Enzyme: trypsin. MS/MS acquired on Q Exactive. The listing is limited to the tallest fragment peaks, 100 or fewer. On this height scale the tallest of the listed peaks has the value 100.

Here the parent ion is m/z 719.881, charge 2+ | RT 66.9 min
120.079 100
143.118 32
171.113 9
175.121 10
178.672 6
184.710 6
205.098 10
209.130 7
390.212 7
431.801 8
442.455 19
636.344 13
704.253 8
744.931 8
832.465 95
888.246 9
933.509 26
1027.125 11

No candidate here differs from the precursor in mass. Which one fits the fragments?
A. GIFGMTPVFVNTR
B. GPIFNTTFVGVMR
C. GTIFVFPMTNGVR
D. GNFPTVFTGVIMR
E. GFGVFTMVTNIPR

Candidate A: GIFGMTPVFVNTR. Matched ions (b and y): 6 for A, 1 for B, 1 for C, 1 for D and 2 for E.

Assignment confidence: firm
Peak labels:
120.079	imm F
832.465	y_7
143.118	a_2
933.509	y_8
636.344	y_5
205.098	internal FG
175.121	y_1
171.113	b_2
390.212	y_3